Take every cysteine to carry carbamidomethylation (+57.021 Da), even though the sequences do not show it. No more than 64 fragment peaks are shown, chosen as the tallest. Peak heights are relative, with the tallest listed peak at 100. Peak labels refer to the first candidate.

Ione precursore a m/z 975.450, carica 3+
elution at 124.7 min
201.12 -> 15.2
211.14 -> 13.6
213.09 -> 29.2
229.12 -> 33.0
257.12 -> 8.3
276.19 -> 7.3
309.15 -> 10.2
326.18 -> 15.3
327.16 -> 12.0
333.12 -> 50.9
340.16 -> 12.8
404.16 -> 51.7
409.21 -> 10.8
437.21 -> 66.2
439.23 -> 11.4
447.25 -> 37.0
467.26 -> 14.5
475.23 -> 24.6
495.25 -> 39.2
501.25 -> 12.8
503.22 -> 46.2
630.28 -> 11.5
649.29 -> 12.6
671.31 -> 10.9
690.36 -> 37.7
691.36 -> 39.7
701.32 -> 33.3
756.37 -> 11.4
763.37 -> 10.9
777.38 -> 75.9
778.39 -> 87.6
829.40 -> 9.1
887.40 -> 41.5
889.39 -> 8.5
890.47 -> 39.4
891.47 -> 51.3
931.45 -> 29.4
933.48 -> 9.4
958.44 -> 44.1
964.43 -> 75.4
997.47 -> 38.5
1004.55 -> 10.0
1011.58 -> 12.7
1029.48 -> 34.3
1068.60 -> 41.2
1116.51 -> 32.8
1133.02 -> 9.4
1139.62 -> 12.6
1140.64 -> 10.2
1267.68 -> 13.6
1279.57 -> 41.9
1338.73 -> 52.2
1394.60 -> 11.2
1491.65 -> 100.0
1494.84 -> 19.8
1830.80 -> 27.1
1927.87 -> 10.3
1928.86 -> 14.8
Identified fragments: 501.25 y3; 630.28 y4; 701.32 y5; 887.40 y6; 958.44 y7; 1029.48 y8; 1116.51 y9; 1279.57 y10; 1394.60 y11; 1491.65 y12; 1830.80 y16; 1927.87 y17; 964.43 y17++; 333.12 b3; 404.16 b4; 503.22 b5; 671.31 b7; 997.47 b11; 340.16 b4-CH4SO; 475.23 a5; 213.09 internal-PD; 257.12 internal-GQA; 309.15 internal-PPGG; 327.16 internal-APTG; 437.21 internal-PPGGQ; 495.25 internal-PAPTGA; 1928.86 y17 isotope
Possible identities: {"M[Oxidation]GQAVPAPTGAPPGGQPDYSAAWAEYYR": "high, 99%"}
Mods: oxidation on M1; Chemical formula: C131H186N34O41S; Intensity explained: 54%; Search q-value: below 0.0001; Observed mass: 2923.328 Da; Order not fixed by the main ion series: M1-Q3, P6-A7, P8-A11, P13-Q16, Y26-R28

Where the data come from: The study's record names Macaca mulatta and Rattus norvegicus. Sample conditions: material: dorsolateral prefrontal cortex; time: 15.5 years of age; age group: young; extract: heat-stable fraction, total lysate (unenriched). Proteins were digested with trypsin. MS used: Q Exactive.